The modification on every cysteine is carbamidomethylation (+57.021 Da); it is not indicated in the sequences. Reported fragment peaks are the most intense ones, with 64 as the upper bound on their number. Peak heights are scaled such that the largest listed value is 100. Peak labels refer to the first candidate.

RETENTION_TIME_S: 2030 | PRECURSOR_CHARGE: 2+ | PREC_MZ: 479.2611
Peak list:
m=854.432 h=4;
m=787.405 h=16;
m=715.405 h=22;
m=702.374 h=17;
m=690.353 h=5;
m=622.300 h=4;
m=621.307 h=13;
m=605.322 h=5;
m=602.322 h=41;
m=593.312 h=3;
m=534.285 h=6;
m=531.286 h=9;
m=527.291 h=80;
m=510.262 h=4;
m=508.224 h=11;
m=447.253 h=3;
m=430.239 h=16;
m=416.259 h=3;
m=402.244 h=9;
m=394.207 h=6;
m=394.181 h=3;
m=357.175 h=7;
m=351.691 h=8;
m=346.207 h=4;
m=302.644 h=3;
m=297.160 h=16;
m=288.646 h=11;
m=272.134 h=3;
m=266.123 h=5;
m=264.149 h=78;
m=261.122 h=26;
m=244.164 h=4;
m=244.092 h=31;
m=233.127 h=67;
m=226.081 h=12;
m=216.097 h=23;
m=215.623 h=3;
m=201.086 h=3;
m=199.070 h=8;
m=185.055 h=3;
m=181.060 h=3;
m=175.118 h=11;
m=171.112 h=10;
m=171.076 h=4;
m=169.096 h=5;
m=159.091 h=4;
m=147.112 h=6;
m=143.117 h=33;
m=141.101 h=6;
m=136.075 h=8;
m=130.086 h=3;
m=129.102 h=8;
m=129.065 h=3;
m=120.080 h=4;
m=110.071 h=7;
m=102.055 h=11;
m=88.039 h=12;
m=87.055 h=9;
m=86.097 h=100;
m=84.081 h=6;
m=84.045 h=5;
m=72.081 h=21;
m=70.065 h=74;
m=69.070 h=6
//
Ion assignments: 175.118 is y1, 430.239 is y4, 215.623 is y4^2, 527.291 is y5, 264.149 is y5^2, 690.353 is y6, 787.405 is y7, 394.207 is y7^2, 171.112 is b2, 143.117 is a2, 70.065 is imm. P, 72.081 is imm. V, 136.075 is imm. Y
Possible sequences:
#1 AVPYPPGTR	confident
Chemical formula: C44H68N12O12
Error: -0.3 ppm
Intensity explained: 38%
Bond coverage: 5 of 8
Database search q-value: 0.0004
Neutral mass: 956.508 Da

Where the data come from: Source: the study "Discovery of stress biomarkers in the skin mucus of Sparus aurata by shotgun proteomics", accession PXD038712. The sample originates from Sparus aurata. The sample: material: skin mucus; treatment: hypoxia. Enzyme used for proteolysis: trypsin. Source instrument: Q Exactive.